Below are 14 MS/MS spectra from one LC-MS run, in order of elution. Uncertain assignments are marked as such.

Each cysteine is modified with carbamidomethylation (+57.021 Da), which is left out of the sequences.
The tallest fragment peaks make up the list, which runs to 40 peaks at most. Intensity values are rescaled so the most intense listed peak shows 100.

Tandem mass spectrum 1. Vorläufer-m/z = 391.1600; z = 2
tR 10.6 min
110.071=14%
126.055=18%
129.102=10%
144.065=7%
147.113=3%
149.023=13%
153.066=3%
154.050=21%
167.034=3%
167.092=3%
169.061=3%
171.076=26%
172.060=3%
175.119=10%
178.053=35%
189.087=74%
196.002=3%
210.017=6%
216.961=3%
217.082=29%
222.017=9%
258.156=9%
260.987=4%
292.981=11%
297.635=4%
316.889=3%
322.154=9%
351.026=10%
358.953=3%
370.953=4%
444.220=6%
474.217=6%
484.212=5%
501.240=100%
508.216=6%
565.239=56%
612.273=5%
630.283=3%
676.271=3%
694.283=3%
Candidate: SEGGEM[Oxidation]R
Confidence: very likely, 90%
PTMs: oxidation on M6
Backbone bonds with an ion: 5 of 6
Observed mass: 780.305 Da
Ions assigned: y1+ = 175.119, a2+ = 189.087, b2+ = 217.082, y2-CH4SO+ = 258.156, y2+ = 322.154, y4-CH4SO+ = 444.220, y5-CH4SO+ = 501.240, y4+ = 508.216, y5+ = 565.239, y6-CH4SO+ = 630.283, y6-H2O+ = 676.271, y6+ = 694.283

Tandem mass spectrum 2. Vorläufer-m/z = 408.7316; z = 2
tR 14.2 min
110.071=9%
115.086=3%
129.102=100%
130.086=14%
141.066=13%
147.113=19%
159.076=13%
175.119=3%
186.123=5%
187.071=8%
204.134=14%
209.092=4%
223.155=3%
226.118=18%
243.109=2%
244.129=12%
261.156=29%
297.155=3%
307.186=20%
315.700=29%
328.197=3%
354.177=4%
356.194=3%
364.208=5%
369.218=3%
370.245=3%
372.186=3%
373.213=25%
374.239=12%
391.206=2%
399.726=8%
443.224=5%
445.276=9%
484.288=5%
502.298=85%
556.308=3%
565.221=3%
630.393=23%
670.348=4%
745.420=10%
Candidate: ADKGALGGK
Confidence: very likely, 90%
PTMs: none
Backbone bonds with an ion: 8 of 8
Observed mass: 815.449 Da
Ions assigned: y1-H2O+ = 129.102, y1-NH3+ = 130.086, y1+ = 147.113, a2+ = 159.076, y2-H2O+ = 186.123, b2+ = 187.071, y2+ = 204.134, y3-NH3+ = 244.129, y3+ = 261.156, b3-H2O+ = 297.155, y7-NH3++ = 307.186, y7++ = 315.700, b4-H2O+ = 354.177, y8-H2O++ = 364.208, internal KGAL = 370.245, b4+ = 372.186, y8++ = 373.213, y4+ = 374.239, prec-H2O++ = 399.726, b5+ = 443.224, y5+ = 445.276, y6+ = 502.298, b6+ = 556.308, y7+ = 630.393, b8+ = 670.348, y8+ = 745.420

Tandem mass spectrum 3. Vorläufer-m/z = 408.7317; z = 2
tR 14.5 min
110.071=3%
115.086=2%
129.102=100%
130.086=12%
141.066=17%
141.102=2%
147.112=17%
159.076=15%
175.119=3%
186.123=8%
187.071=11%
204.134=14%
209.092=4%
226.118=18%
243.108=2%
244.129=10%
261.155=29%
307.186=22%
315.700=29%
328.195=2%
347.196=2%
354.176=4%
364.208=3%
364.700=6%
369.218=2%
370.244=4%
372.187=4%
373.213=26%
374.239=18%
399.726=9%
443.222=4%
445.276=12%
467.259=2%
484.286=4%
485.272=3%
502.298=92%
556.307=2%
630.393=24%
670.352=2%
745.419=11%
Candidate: ADKGALGGK
Confidence: very likely, 90%
PTMs: none
Backbone bonds with an ion: 8 of 8
Observed mass: 815.449 Da
Ions assigned: y1-H2O+ = 129.102, y1-NH3+ = 130.086, y1+ = 147.112, a2+ = 159.076, y2-H2O+ = 186.123, b2+ = 187.071, y2+ = 204.134, y3-NH3+ = 244.129, y3+ = 261.155, y7-NH3++ = 307.186, y7++ = 315.700, b4-H2O+ = 354.176, y8-H2O++ = 364.208, y8-NH3++ = 364.700, internal KGAL = 370.244, b4+ = 372.187, y8++ = 373.213, y4+ = 374.239, prec-H2O++ = 399.726, b5+ = 443.222, y5+ = 445.276, y6-NH3+ = 485.272, y6+ = 502.298, b6+ = 556.307, y7+ = 630.393, b8+ = 670.352, y8+ = 745.419

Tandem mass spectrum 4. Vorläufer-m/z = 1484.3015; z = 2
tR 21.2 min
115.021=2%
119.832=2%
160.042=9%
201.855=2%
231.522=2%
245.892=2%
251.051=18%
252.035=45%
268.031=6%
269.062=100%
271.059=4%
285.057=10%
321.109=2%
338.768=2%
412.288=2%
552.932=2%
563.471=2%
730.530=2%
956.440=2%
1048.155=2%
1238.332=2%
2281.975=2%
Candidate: not identified
Observed mass: 2966.588 Da

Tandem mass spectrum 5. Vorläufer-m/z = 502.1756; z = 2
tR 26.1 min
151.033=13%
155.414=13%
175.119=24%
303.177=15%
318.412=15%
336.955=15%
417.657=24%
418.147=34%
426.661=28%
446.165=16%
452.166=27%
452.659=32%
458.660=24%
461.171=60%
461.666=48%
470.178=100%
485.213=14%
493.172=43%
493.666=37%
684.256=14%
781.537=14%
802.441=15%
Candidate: no peptide assigned
Observed mass: 1002.337 Da

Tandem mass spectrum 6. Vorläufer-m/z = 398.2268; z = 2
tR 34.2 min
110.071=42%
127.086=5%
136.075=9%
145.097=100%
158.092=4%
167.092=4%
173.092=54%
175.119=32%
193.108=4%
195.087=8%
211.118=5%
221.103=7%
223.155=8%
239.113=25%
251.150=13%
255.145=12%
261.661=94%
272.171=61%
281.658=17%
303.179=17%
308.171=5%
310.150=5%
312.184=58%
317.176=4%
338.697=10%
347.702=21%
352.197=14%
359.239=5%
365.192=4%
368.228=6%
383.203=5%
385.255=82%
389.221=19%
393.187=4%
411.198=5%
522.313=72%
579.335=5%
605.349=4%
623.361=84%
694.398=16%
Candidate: ATTPLHR
Confidence: toss-up, 40%
Alternatives: TATPLHR, long shot, 10%; other, toss-up, 50%
The peaks leave doubt about the order of one residue pair.
Observed mass: 794.439 Da
Ions assigned (top candidate): immonium H = 110.071, a2+ = 145.097, y1-NH3+ = 158.092, b2+ = 173.092, y1+ = 175.119, internal LH-CO = 223.155, internal LH = 251.150, y4++ = 261.661, y5-H2O++ = 303.179, prec-H2O++ = 389.221, y4+ = 522.313, y5-H2O+ = 605.349, y5+ = 623.361

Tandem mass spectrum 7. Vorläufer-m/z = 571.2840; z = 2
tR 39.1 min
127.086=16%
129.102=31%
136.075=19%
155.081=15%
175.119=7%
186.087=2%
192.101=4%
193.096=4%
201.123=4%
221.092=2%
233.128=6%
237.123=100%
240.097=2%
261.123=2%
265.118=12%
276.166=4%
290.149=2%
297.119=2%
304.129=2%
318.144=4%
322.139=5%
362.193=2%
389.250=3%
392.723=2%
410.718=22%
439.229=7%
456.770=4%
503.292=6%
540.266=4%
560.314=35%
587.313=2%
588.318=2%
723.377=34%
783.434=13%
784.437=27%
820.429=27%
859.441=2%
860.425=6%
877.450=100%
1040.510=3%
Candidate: TYGPYGNLTR
Confidence: near certain, 99%
PTMs: none
Backbone bonds with an ion: 9 of 9
Observed mass: 1140.553 Da
Ions assigned: internal GP-CO = 127.086, immonium Y = 136.075, internal GP = 155.081, y1+ = 175.119, internal YG-CO = 193.096, internal YG = 221.092, internal PY-CO = 233.128, a2+ = 237.123, internal PY = 261.123, b2+ = 265.118, y2+ = 276.166, b3-H2O+ = 304.129, internal YGP = 318.144, b3+ = 322.139, y6++ = 362.193, y3+ = 389.250, y7++ = 410.718, y8++ = 439.229, y4+ = 503.292, y5+ = 560.314, y6+ = 723.377, y7+ = 820.429, y8-H2O+ = 859.441, y8-NH3+ = 860.425, y8+ = 877.450, y9+ = 1040.510

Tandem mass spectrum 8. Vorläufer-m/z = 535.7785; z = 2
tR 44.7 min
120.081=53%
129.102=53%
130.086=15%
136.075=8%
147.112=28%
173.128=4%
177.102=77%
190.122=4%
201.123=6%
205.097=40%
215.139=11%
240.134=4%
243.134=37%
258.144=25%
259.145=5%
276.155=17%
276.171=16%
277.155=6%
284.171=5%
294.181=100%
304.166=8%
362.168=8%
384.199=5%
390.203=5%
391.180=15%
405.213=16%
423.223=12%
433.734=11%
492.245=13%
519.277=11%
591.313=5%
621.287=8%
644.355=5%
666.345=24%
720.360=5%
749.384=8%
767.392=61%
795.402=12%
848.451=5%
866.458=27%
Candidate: KFLSDGFEK
Confidence: very likely, 90%
PTMs: none
Backbone bonds with an ion: 5 of 8
Observed mass: 1069.542 Da
Ions assigned: immonium F = 120.081, y1-H2O+ = 129.102, y1-NH3+ = 130.086, y1+ = 147.112, y2-H2O+ = 258.144, b2-NH3+ = 259.145, y2+ = 276.155, b2+ = 276.171, y3-H2O+ = 405.213, y3+ = 423.223, b5+ = 591.313, b7+ = 795.402

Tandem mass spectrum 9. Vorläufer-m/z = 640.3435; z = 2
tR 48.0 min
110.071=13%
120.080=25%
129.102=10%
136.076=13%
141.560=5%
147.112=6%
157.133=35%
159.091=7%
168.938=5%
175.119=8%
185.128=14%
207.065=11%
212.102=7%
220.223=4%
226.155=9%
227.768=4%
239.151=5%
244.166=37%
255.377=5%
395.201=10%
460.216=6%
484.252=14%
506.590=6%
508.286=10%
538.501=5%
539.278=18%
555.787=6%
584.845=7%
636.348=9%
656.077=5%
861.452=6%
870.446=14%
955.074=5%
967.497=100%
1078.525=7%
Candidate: ALQPSFQIYGR
Confidence: near certain, 98%
PTMs: none
Backbone bonds with an ion: 7 of 10
Observed mass: 1278.672 Da
Ions assigned: immonium F = 120.080, immonium Y = 136.076, a2+ = 157.133, y1+ = 175.119, b2+ = 185.128, y3+ = 395.201, internal QPSF = 460.216, y8++ = 484.252, y4+ = 508.286, y9-H2O++ = 539.278, y5+ = 636.348, y7+ = 870.446, y8+ = 967.497, y9-NH3+ = 1078.525

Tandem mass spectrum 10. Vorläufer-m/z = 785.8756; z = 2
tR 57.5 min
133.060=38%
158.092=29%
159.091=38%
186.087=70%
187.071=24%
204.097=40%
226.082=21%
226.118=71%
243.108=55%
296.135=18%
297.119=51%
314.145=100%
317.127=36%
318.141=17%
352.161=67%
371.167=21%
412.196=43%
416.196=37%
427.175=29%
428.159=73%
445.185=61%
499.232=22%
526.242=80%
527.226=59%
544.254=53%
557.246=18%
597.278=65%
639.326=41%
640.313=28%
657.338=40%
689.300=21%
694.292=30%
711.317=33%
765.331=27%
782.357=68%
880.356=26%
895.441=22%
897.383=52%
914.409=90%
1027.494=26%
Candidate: unknown
Observed mass: 1569.737 Da

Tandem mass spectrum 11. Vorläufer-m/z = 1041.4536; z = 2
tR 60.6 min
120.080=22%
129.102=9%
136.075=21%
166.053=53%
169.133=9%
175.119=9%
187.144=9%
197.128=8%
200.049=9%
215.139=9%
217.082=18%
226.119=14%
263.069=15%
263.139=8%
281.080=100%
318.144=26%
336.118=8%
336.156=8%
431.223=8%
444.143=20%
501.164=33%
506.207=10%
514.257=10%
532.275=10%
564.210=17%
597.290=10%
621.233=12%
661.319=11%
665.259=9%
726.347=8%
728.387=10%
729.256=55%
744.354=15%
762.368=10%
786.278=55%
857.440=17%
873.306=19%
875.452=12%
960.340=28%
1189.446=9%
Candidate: no confident match
Observed mass: 2080.893 Da

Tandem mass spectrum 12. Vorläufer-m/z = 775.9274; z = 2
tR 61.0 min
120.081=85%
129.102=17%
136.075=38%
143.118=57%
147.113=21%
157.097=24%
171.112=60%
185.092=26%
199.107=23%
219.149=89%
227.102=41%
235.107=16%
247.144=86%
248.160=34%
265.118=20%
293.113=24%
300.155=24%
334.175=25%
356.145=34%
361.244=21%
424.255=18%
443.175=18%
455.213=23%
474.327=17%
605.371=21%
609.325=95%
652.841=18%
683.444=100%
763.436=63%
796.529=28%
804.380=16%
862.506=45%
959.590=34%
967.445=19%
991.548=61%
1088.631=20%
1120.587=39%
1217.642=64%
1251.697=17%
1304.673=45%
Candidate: GLEYEYIPVNLLK
Confidence: toss-up, 50%
Alternatives: GIEYEYIPVNLLK, toss-up, 50%
Leucine and isoleucine cannot be told apart here.
Observed mass: 1549.840 Da
Ions assigned (top candidate): y1-H2O+ = 129.102, immonium Y = 136.075, a2+ = 143.118, y1+ = 147.113, b2+ = 171.112, b3+ = 300.155, internal IPVN = 424.255, y6+ = 683.444, y7+ = 796.529, y8+ = 959.590, y9+ = 1088.631, y10+ = 1251.697
Another precursor seems to contribute: VFSPEEVSAMILTK (2+), giving b2+ = 247.144, y2+ = 248.160, b3+ = 334.175, y3+ = 361.244, y4+ = 474.327, y5+ = 605.371, y7+ = 763.436, y8+ = 862.506, y9+ = 991.548, y10+ = 1120.587, y11+ = 1217.642, y12+ = 1304.673

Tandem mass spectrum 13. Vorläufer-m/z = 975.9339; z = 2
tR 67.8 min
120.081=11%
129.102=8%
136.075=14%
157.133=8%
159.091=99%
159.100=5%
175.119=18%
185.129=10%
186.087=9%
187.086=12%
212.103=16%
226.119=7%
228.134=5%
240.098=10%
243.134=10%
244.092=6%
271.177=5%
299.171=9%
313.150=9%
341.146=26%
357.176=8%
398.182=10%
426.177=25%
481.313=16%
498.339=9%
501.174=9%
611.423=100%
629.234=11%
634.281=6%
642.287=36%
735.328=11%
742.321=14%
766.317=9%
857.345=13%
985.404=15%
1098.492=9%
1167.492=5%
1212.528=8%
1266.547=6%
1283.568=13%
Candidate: unidentified
Observed mass: 1949.853 Da

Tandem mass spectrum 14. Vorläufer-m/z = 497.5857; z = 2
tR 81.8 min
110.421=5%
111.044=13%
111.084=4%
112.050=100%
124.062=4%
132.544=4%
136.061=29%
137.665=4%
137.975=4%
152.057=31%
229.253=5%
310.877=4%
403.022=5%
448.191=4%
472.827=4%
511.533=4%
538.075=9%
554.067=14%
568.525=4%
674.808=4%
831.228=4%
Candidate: no confident match
Observed mass: 993.157 Da

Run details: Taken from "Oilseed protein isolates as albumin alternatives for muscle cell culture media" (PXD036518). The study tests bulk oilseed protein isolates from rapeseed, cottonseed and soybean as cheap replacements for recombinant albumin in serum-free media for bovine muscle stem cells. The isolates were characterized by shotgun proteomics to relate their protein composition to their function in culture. Recorded for this sample: organism: Brassica napus; material: rapeseed protein isolate; extract: alkaline extraction, acid precipitation, soluble at pH 7.2, ultrafiltration 3 kDa. Cleavage enzyme: trypsin. Acquisition details: instrument Orbitrap Exploris 480, fragmentation HCD.